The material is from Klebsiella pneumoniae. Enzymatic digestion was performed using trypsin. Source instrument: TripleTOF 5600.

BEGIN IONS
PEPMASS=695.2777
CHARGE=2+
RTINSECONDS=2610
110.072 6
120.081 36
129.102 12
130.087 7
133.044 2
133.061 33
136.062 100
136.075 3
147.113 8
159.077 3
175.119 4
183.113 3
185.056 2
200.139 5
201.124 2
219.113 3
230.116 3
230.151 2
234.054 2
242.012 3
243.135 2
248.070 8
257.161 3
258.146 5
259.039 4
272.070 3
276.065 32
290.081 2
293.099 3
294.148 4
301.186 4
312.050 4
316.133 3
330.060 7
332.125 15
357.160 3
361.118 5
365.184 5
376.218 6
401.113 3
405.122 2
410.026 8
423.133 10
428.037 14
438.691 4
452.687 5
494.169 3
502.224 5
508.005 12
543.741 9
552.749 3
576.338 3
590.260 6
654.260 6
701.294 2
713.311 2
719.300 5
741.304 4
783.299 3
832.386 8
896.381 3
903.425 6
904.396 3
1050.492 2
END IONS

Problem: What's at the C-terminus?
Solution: Lysine, i.e. K.

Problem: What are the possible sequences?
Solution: DC(cam)FALEC(cam)EAM(ox)K
Match probability: 99%

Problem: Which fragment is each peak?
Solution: 120.081: imm(F) | 129.102: y1-H2O | 130.087: y1-NH3 | 133.044: imm(C(cam)) | 147.113: y1 | 230.151: y2-CH4SO | 248.070: a2 | 276.065: b2 | 294.148: y2 | 301.186: y3-CH4SO | 361.118: internal C(cam)EA | 365.184: y3 | 405.122: b3-H2O | 423.133: b3 | 494.169: b4 | 590.260: y5-CH4SO | 654.260: y5 | 719.300: y6-CH4SO | 783.299: y6 | 832.386: y7-CH4SO | 896.381: y7 | 903.425: y8-CH4SO | 1050.492: y9-CH4SO